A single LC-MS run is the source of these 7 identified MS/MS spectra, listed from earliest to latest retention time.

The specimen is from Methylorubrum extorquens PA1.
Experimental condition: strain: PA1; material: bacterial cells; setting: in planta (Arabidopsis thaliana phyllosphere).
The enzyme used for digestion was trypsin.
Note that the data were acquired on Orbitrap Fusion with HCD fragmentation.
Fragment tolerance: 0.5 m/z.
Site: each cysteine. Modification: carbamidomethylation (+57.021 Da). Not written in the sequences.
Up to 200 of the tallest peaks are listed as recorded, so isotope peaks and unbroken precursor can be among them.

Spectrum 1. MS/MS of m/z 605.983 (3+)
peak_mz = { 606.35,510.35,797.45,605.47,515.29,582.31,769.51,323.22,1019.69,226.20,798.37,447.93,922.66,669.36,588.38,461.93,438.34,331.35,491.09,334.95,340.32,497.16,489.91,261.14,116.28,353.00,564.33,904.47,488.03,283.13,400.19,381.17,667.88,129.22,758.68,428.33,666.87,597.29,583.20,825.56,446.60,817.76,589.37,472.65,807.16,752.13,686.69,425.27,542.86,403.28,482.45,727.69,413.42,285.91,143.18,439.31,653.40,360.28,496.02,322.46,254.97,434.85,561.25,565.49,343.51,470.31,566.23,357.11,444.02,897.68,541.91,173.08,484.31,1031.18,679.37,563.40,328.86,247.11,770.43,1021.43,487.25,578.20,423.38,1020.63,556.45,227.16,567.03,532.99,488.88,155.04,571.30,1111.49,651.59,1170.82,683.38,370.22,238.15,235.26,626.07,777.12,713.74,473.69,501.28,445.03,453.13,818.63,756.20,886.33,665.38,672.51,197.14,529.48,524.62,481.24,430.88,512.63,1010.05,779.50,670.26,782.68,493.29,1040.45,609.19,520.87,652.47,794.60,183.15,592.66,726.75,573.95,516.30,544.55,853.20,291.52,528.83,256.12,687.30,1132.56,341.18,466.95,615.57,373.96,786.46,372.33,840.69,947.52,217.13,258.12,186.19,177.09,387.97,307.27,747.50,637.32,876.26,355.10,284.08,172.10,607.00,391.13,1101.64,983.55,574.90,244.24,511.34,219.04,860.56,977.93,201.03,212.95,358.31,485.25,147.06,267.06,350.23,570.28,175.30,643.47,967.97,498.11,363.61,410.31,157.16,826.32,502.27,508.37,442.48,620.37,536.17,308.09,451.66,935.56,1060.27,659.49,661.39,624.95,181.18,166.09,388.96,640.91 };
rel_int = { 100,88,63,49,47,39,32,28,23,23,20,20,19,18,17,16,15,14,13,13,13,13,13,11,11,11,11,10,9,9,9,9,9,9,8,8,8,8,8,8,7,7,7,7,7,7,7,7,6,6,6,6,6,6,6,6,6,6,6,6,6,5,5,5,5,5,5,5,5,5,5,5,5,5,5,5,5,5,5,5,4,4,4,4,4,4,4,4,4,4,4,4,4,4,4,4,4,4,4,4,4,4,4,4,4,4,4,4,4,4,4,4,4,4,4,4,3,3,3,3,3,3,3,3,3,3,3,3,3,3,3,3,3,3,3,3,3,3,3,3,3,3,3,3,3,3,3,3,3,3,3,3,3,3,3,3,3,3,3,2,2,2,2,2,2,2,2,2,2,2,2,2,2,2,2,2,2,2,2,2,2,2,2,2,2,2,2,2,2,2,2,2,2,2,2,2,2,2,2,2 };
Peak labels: 129.22 a1, 226.20 y2-H2O, 244.24 y2, 323.22 y3-H2O, 428.33 b4, 438.34 y4, 439.31 y4 13C, 447.93 b9(2+), 461.93 y10(2+), 510.35 y11(2+), 515.29 b5, 516.30 b5 13C, 669.36 b7, 670.26 b7 13C, 797.45 b8, 798.37 b8 13C, 825.56 y9, 922.66 y10, 1019.69 y11, 1020.63 y11 13C
Leading candidate: RAEASPGQPPASGATPPKP
Match confidence: 99%
Alternative assignments: none close
Modifications: none | Theoretical neutral mass: 1814.9275 Da | Bond coverage: 8 of 18

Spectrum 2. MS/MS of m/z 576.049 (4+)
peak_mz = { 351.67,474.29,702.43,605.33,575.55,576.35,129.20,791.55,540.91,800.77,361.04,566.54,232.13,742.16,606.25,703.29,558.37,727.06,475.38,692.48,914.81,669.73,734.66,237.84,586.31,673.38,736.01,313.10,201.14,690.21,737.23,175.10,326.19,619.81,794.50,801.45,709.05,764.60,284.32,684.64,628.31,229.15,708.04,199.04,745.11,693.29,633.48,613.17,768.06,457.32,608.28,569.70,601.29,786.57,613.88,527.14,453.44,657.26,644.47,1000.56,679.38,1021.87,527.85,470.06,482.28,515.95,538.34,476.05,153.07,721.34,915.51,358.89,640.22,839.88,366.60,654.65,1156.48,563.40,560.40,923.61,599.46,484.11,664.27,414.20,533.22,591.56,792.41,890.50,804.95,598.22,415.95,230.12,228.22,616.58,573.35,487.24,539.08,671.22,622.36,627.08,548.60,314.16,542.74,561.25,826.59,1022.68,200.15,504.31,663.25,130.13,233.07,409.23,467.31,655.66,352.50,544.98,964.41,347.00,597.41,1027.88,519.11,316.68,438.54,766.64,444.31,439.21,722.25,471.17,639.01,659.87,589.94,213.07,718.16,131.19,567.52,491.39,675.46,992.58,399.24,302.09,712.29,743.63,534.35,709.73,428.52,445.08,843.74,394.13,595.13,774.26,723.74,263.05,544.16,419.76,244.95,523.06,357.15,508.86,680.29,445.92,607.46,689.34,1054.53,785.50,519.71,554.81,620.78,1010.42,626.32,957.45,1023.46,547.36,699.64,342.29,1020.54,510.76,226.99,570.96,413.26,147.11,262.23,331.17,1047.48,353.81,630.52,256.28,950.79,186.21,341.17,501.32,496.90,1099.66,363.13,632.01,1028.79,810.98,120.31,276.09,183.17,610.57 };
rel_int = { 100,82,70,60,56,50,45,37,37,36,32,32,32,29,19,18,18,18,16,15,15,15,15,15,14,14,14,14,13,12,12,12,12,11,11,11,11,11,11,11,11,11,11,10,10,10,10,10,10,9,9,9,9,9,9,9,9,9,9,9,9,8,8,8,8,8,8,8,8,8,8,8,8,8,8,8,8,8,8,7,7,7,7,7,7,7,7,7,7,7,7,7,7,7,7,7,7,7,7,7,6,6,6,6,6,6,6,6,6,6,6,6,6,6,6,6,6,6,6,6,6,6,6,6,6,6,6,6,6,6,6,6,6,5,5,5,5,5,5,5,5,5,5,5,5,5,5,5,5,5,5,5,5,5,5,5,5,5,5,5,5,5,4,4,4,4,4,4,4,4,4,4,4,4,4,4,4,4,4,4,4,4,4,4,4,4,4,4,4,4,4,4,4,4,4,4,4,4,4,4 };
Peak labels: 175.10 y1, 228.22 b2, 232.13 y2, 237.84 y4(2+), 351.67 y6(2+), 361.04 y3, 457.32 a4 or y4-NH3, 474.29 y4, 475.38 y4 13C, 558.37 a5, 566.54 b15(3+), 586.31 b5, 605.33 y5, 606.25 y5 13C, 673.38 y12(2+), 692.48 b12(2+), 702.43 y6, 703.29 y6 13C, 727.06 b13-H2O(2+), 736.01 b13(2+), 791.55 b14-H2O(2+), 794.50 y14(2+), 800.77 b14(2+), 914.81 b16(2+), 1047.48 y9
Leading candidate: VKQETQEIAKVESEPMLEGR
Match confidence: 99%
Alternative assignments: none close
Modifications: none | Theoretical neutral mass: 2300.1682 Da | Bond coverage: 13 of 19

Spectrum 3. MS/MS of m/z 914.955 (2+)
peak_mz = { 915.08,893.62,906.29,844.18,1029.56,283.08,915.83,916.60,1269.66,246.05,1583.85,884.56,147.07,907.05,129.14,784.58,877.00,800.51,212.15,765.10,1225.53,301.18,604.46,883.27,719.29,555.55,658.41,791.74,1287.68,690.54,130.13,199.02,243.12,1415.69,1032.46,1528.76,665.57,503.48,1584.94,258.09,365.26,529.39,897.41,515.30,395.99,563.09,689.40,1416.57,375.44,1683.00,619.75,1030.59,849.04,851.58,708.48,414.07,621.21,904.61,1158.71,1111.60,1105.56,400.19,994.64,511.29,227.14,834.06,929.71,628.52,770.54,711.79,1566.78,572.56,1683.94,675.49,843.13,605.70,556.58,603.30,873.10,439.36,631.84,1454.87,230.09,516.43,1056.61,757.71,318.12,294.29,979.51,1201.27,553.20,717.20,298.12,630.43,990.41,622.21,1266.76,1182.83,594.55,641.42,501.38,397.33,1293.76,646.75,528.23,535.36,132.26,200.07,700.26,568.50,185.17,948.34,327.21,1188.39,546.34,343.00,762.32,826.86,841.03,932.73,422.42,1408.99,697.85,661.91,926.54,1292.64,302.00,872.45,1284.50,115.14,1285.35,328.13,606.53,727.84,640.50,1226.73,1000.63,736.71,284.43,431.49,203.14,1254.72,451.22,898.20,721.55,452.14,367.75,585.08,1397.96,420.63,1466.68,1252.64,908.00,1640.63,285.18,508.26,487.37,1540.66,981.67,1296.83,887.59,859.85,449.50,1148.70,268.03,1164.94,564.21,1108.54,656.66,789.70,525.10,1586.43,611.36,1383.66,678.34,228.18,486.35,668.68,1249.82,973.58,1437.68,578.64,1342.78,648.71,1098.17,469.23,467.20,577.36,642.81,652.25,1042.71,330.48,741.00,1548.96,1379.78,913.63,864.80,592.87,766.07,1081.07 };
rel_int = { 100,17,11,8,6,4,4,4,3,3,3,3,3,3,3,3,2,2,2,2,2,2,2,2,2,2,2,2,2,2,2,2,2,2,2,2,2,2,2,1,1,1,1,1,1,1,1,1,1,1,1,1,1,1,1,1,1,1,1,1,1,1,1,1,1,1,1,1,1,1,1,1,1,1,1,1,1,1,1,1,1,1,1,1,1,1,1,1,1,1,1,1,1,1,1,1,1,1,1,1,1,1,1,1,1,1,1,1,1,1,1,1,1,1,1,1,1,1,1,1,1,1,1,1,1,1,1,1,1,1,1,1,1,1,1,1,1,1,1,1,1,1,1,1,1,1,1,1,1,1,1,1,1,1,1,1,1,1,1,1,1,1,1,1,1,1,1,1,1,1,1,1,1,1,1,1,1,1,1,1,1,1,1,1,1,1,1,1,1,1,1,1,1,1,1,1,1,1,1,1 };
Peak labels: 246.05 y2, 515.30 b5-H2O, 604.46 b6, 689.40 a7, 800.51 y8, 897.41 y9, 906.29 p-H2O(2+), 1029.56 b11, 1030.59 b11 13C, 1158.71 b12, 1225.53 y13, 1269.66 b14-NH3, 1383.66 b15, 1566.78 b17-NH3, 1583.85 b17, 1584.94 b17 13C
Leading candidate: MSRTGALSAGPEAGPAEAR
Match confidence: 95%
Alternative assignments: none close
Modifications: none | Theoretical neutral mass: 1827.8897 Da | Bond coverage: 6 of 18

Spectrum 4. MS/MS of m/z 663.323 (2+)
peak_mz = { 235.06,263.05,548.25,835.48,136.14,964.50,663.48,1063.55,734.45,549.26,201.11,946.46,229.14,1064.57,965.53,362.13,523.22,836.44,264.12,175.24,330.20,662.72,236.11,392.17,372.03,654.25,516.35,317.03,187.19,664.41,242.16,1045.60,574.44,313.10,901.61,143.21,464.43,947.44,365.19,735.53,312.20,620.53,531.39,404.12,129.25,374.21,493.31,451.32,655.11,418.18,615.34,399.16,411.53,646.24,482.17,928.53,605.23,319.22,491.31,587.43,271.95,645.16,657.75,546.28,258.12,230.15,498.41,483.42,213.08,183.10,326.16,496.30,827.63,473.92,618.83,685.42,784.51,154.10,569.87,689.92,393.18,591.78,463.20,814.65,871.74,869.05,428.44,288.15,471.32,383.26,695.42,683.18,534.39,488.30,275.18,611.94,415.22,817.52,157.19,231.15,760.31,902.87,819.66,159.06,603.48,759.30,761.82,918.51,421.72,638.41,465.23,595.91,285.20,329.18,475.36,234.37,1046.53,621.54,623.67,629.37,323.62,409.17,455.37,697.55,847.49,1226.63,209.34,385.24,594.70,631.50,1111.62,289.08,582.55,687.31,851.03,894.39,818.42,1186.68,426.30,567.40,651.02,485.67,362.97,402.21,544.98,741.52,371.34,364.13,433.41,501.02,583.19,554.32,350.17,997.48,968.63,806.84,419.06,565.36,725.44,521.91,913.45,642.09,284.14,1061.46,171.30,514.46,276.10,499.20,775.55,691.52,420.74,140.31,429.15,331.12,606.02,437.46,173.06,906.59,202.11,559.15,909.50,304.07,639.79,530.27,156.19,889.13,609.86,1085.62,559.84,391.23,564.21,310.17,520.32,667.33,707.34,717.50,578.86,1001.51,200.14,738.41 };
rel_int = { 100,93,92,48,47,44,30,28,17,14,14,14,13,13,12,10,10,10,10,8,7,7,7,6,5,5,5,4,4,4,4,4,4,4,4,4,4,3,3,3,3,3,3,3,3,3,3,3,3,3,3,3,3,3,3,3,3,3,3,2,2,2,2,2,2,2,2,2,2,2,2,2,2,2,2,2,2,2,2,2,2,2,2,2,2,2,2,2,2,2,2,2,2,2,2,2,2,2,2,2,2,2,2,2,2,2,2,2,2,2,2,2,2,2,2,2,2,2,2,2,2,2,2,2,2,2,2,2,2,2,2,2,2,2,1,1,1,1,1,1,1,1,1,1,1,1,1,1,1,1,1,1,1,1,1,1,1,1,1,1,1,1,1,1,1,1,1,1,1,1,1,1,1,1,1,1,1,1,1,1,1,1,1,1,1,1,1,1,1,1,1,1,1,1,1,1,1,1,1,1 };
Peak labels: 136.14 imm. Y, 175.24 y1, 235.06 a2, 263.05 b2, 362.13 b3, 362.97 b3 13C, 451.32 y3, 491.31 b4, 523.22 y9-H2O(2+), 531.39 y4-NH3, 548.25 y4, 549.26 y4 13C, 574.44 b5-H2O, 734.45 y6, 735.53 y6 13C, 835.48 y7, 836.44 y7 13C, 946.46 y8-H2O, 964.50 y8, 965.53 y8 13C, 1045.60 y9-H2O, 1046.53 y9-H2O 13C, 1063.55 y9, 1064.57 y9 13C
Leading candidate: VYVETADPFER
Match confidence: 99%
Alternative assignments: none close
Modifications: none | Theoretical neutral mass: 1324.6299 Da | Bond coverage: 7 of 10

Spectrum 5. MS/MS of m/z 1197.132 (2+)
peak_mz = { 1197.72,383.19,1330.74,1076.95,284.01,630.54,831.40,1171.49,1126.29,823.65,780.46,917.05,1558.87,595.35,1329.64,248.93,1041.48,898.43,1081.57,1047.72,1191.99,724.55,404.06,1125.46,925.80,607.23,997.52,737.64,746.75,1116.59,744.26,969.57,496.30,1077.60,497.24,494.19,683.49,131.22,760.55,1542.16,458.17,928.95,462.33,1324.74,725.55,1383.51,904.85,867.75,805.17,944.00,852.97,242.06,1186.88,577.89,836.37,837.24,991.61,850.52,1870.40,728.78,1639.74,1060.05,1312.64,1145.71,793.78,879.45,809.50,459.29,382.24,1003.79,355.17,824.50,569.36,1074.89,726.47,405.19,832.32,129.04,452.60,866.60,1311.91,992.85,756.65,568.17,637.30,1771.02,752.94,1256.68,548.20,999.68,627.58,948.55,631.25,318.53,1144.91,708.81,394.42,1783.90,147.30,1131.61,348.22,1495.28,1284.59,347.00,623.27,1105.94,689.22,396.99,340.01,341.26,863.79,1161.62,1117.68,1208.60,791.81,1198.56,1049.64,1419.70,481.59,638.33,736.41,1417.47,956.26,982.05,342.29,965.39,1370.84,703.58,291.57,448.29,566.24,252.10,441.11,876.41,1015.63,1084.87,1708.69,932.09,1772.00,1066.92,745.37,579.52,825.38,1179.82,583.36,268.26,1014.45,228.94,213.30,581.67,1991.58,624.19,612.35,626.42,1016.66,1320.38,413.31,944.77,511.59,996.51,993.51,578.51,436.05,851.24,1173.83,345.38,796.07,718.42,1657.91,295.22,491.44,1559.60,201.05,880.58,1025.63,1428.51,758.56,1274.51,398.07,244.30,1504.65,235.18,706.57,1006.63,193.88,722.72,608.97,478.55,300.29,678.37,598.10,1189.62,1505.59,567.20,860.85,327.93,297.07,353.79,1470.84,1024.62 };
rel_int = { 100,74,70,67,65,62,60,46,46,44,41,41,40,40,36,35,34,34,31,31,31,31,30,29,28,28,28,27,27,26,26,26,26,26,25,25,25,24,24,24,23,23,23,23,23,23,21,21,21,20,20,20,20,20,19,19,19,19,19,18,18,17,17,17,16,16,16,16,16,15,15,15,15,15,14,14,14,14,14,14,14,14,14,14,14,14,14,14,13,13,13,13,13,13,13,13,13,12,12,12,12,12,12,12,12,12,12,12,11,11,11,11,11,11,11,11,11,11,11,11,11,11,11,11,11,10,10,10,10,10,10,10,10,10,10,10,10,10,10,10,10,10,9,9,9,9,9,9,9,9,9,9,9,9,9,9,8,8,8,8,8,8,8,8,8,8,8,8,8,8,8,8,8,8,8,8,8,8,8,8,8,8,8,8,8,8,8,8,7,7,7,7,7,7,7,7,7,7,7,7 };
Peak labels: 129.04 y1-H2O, 242.06 b2, 462.33 y4, 607.23 b6-NH3, 612.35 y6-H2O, 630.54 y6, 737.64 b7, 744.26 y7, 745.37 y7 13C, 831.40 y8, 832.32 y8 13C, 836.37 b8, 948.55 b9-NH3, 965.39 b9, 999.68 y19(2+), 1015.63 y10, 1076.95 y21(2+), 1329.64 y13
Leading candidate: IQPGEVIVEVGQEAISNPADVTK
Match confidence: 99%
Alternative assignments: none close
Modifications: none | Theoretical neutral mass: 2392.2486 Da | Bond coverage: 11 of 22

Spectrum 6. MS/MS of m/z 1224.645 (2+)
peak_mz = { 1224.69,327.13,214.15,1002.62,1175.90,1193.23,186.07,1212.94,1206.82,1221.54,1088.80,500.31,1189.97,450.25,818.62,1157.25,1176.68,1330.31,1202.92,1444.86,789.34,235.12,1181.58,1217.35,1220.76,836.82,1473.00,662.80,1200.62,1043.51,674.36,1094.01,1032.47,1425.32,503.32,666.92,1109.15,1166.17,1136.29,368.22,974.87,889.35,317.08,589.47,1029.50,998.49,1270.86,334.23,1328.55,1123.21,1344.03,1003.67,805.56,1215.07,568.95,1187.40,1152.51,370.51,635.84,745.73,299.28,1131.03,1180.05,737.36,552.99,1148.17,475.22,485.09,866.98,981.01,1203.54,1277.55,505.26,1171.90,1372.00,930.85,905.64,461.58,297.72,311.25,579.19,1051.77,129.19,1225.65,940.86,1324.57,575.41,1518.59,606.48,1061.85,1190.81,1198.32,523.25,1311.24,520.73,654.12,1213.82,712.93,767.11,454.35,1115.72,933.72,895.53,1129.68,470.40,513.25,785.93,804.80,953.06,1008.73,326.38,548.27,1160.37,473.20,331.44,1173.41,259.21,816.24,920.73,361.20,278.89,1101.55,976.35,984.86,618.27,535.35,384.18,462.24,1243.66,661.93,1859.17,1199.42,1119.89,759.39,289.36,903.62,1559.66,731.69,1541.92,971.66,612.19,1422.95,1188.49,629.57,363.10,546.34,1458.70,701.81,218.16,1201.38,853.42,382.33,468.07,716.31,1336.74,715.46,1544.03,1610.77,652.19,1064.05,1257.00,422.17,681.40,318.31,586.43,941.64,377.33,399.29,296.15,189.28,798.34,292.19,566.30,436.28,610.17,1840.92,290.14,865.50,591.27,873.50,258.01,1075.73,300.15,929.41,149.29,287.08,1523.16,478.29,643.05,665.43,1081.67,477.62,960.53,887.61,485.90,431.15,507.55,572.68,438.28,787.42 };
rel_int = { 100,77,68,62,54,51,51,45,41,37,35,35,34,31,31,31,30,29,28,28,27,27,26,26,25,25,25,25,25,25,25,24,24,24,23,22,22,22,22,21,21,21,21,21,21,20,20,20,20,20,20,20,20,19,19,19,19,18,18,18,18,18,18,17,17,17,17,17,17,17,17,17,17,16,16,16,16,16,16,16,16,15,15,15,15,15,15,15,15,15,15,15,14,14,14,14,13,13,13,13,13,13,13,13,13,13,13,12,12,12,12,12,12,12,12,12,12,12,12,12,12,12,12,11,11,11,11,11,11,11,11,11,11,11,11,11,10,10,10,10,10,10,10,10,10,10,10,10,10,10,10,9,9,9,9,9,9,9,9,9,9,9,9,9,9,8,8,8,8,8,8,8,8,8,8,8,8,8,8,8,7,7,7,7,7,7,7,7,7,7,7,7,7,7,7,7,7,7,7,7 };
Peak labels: 186.07 a2, 214.15 b2, 218.16 y2, 299.28 a3 or y3-H2O, 317.08 y3, 327.13 b3, 462.24 a4, 473.20 b4-NH3, 503.32 y4, 591.27 b5, 618.27 y5, 759.39 b7-NH3, 818.62 y7, 889.35 y8, 905.64 b8, 976.35 b9, 1002.62 y9, 1003.67 y9 13C, 1115.72 y10, 1243.66 y11, 1473.00 y13, 1541.92 b14-H2O, 1544.03 y14
Leading candidate: NVIYTGQEATQQILASLDWVAK
Match confidence: 99%
Alternative assignments: none close
Modifications: none | Theoretical neutral mass: 2447.2696 Da | Bond coverage: 14 of 21

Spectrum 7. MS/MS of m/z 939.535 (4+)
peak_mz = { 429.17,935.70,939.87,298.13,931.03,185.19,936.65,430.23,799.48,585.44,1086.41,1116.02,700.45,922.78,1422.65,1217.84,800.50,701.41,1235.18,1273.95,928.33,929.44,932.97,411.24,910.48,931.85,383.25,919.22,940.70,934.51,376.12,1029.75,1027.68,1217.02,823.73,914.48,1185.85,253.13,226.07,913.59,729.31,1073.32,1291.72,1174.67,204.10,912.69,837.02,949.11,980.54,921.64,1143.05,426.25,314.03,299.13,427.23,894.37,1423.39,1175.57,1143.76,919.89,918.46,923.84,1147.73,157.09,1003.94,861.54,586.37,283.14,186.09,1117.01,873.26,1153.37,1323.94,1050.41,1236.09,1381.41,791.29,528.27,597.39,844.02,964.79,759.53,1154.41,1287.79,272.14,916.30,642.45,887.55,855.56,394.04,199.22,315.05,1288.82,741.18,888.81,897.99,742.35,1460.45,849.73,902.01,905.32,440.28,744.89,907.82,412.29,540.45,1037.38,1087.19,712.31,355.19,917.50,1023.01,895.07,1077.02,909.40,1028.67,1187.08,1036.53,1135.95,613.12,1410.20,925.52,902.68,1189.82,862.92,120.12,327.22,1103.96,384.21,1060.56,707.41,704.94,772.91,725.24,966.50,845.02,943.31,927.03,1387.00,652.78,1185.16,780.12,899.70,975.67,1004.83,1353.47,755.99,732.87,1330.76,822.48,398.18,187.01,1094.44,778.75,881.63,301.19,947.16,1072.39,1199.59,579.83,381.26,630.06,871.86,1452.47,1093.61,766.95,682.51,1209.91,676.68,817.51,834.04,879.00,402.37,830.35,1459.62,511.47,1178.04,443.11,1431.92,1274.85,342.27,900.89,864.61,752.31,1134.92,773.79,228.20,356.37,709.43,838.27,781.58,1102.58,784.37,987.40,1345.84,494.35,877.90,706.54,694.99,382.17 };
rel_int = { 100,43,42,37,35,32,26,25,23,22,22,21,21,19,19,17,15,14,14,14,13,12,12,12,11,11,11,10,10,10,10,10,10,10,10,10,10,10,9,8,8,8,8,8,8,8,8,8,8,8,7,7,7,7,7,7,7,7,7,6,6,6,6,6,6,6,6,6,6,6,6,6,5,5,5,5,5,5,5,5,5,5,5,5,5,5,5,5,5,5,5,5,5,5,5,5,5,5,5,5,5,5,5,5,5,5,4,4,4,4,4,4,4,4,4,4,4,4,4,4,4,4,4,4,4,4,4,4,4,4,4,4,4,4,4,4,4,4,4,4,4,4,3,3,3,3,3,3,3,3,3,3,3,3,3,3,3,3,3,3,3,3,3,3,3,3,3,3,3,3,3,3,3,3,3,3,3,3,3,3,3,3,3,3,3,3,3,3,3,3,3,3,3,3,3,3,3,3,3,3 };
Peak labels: 120.12 imm. F, 185.19 b2, 204.10 y2, 298.13 b3, 383.25 a4, 411.24 b4 or y4-H2O, 429.17 y4, 430.23 y4 13C, 528.27 y5, 585.44 y6, 586.37 y6 13C, 700.45 y7, 799.48 y8, 800.50 y8 13C, 823.73 b26(3+), 910.48 b28(3+), 934.51 b11-NH3, 1027.68 y10, 1028.67 y10 13C, 1073.32 y32(3+), 1116.02 y34(3+), 1174.67 y11, 1175.57 y11 13C, 1235.18 b26(2+), 1287.79 y12, 1288.82 y12 13C, 1291.72 b27(2+), 1422.65 b29(2+) or y28-H2O(2+)
Leading candidate: IALIGAGQIGGTLAHLAGLKELGDVVLFDIVDGVPQGK
Match confidence: 99%
Alternative assignments: none close
Modifications: none | Theoretical neutral mass: 3754.1033 Da | Bond coverage: 13 of 37